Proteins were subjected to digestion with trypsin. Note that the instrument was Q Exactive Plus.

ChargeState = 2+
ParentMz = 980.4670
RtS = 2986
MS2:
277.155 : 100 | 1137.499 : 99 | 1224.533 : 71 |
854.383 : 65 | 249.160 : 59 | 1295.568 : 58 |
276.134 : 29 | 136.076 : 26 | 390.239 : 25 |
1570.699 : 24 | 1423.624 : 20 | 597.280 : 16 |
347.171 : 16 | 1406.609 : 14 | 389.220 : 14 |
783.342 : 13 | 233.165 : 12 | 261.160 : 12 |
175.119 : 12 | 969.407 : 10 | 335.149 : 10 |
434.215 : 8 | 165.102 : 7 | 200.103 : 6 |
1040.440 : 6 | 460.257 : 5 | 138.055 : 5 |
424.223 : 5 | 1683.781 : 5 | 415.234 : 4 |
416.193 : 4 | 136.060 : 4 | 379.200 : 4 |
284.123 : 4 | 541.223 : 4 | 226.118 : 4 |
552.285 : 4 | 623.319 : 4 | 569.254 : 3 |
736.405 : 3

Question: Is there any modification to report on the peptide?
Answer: Yes. Present: carbamidomethylation on C16.

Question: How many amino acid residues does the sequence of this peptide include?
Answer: 17 residues long.

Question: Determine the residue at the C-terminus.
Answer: R, that is, arginine.

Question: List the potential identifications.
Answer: LYIFQASPADAGEYVC(+57.02)R - 99%

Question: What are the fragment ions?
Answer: b2 = 277.16, y10 = 1137.50, y11 = 1224.53, y7 = 854.38, a2 = 249.16, y12 = 1295.57, int. FQ = 276.13, imm. Y = 136.08, b3 = 390.24, y14 = 1570.70, y13 = 1423.62, y4 = 597.28, int. FQA = 347.17, y13-NH3 = 1406.61, int. IFQ = 389.22, y6 = 783.34, int. IF-CO = 233.17, int. IF = 261.16, y1 = 175.12, y8 = 969.41, y2 = 335.15, y3 = 434.22, int. QA = 200.10, y9 = 1040.44, int. IFQA = 460.26, int. YIF = 424.22, y15 = 1683.78, int. PAD = 284.12, int. PADAGE = 541.22, int. YIFQ = 552.29, y10^2 = 569.25, b6 = 736.41

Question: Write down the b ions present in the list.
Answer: b2, b3 and b6.

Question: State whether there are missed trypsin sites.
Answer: None.

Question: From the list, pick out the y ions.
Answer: y1, y2, y3, y4, y6, y7, y8, y9, y10, y11, y12, y13, y14 and y15.

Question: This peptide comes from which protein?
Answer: Basement membrane-specific heparan sulfate proteoglycan core protein (HSPG2, A0A8C0RAX9), residues 2248 to 2264 (not unique: other genes encoding it, 1).